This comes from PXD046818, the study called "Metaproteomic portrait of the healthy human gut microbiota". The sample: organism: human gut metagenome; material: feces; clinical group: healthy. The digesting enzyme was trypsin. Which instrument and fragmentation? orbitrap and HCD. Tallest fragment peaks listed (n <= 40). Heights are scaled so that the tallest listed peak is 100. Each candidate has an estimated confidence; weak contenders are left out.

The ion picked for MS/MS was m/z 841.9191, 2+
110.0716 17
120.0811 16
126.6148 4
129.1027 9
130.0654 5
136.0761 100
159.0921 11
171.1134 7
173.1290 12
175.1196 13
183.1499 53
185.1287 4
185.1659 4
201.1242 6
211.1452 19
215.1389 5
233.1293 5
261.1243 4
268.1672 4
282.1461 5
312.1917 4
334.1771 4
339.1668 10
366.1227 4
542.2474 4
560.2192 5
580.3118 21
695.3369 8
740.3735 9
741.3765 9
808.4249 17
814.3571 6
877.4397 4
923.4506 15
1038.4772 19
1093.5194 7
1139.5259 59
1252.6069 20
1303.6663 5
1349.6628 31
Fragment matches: y1 +R (175.1196), y4 +IYT(fo) (580.3118), y5 +D (695.3369), y6 +L (808.4249), y7 +D (923.4506), y8 +D (1038.4772), y9 +T (1139.5259), y10 +I (1252.6069), y11 +P (1349.6628), b2 +LG (171.1134), b3 +Y (334.1771), int PI-CO (183.1499), int PI (211.1452), int IT (215.1389), int YP-CO (233.1293), int YP (261.1243), int PIT (312.1917), int PITDD (542.2474), imm Y (136.0761)
Proposed sequence: LGYPITDDLDIYT(fo)R 0.85
Formula: C76H115N17O26 | Backbone bonds with an ion: 10 of 13 | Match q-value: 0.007 | Observed mass: 1681.824 Da | Residues the ladder does not order: L1-G2, I11-T13